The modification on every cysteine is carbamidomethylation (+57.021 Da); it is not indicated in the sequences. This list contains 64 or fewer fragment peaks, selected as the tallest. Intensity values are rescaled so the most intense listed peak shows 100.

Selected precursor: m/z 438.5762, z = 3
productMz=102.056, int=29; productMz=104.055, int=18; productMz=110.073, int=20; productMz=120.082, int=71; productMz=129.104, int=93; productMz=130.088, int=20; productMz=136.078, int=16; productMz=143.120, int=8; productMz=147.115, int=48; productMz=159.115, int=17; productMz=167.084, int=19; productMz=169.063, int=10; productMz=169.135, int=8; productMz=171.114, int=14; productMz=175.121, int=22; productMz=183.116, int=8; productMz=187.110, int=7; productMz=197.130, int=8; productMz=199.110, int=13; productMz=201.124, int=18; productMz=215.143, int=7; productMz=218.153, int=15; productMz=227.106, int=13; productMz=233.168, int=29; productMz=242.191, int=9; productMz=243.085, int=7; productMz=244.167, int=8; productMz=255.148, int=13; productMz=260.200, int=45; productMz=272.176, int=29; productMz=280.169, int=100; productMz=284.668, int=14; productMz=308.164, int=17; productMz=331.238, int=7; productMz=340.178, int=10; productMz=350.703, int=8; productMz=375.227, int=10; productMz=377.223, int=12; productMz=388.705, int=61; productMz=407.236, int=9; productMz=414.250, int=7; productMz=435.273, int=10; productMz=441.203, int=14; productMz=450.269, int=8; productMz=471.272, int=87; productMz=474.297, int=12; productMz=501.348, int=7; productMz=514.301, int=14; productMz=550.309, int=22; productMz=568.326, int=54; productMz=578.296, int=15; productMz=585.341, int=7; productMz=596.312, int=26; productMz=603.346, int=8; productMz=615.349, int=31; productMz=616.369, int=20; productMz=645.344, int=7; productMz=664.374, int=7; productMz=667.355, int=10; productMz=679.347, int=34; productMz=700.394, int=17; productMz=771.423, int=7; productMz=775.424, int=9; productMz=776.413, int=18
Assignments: 147.115 (y1); 260.200 (y2); 375.227 (y3); 474.297 (y4); 603.346 (y5); 700.394 (y6); 350.703 (y6++); 771.423 (y7); 450.269 (y8++); 129.104 (y1-H2O); 130.088 (y1-NH3); 242.191 (y2-H2O); 169.063 (b2-H2O); 596.312 (b6-H2O); 102.056 (a1)
Suggested sequence: EGDLKAPEVDIK
Probability: 0.99
Modified residues: none
Molecular formula: C57H96N14O21
Calculated monoisotopic mass: 1312.6874 Da
Precursor error: +14.7 ppm
Bond coverage: 8 of 11
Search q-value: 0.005
Species: Homo sapiens
Neutral mass: 1312.707 Da

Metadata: Species: Homo sapiens. Digestion of the proteins employed trypsin. The measurements used Q Exactive as the mass spectrometer and HCD for fragmentation.